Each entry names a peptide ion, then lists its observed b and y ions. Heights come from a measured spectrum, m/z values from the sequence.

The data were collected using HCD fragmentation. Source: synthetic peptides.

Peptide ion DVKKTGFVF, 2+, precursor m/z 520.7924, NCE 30
166.086 100 y1
215.103 40 b2
265.155 37 y2
343.198 2 b3
388.719 4 b7 2+
413.745 40 y7 2+
438.253 29 b8 2+
463.279 84 y8 2+
471.293 5 b4
570.292 2 y5
572.340 5 b5
629.362 5 b6
698.387 29 y6
776.430 27 b7
826.482 54 y7
875.499 25 b8

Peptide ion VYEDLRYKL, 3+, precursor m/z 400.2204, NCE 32
132.102 38 y1
260.197 11 y2
263.139 5 b2
290.184 3 y4 2+
346.726 19 y5 2+
404.240 7 y6 2+
423.260 4 y3
468.761 15 y7 2+
550.293 14 y8 2+
579.361 40 y4
692.445 77 y5
807.472 100 y6
936.515 60 y7

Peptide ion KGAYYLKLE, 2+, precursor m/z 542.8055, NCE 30
148.060 35 y1
186.124 9 b2
257.161 11 b3
261.145 95 y2
389.239 40 y3
412.737 7 b7 2+
420.224 16 b4
450.247 4 y7 2+
469.279 84 b8 2+
502.324 14 y4
583.287 30 b5
665.387 16 y5
696.372 100 b6
824.466 77 b7
828.450 12 y6
899.487 9 y7
937.551 7 b8
956.509 30 y8

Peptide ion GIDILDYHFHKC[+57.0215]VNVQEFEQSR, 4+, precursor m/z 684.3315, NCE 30
171.113 43 b2
175.119 4 y1
262.151 6 y2
286.140 54 b3
333.664 3 y5 2+
390.210 19 y3
399.224 12 b4
519.252 31 y4
648.976 5 y15 3+
666.321 56 y5
703.330 12 y16 3+
741.673 15 y17 3+
762.367 6 y12 2+
779.367 50 y18 3+
795.363 66 y6
817.062 18 y19 3+
830.897 15 y13 2+
855.404 100 y20 3+
856.914 6 b14 2+
904.431 17 y14 2+
923.422 55 y7
970.478 4 b16 2+
972.960 14 y15 2+
1022.490 11 y8
1054.492 15 y16 2+
1112.005 14 y17 2+
1136.533 17 y9
1168.547 11 y18 2+
1395.632 10 y11

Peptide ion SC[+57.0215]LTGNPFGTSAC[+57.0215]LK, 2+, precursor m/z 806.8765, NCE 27
147.113 7 y1
248.070 32 b2
260.197 5 y2
361.154 15 b3
420.228 6 y3
462.202 15 b4
490.747 4 y9 2+
491.265 8 y4
519.223 4 b5
578.297 12 y5
633.266 13 b6
679.344 4 y6
683.345 6 y13 2+
736.366 23 y7
883.434 7 y8
980.487 100 y9
1094.530 14 y10
1151.551 28 y11
1252.599 26 y12
1365.683 9 y13

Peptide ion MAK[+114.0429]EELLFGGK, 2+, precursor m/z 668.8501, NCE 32
147.113 11 y1
203.085 12 b2
204.134 16 y2
261.156 59 y3
408.224 69 y4
445.223 47 b3
521.308 35 y5
567.811 46 y9 2+
574.265 7 b4
603.330 26 y10 2+
634.392 25 y6
703.308 4 b5
763.435 48 y7
816.392 7 b6
892.477 100 y8
929.476 5 b7
1076.544 4 b8
1133.566 1 b9
1134.615 30 y9
1205.652 14 y10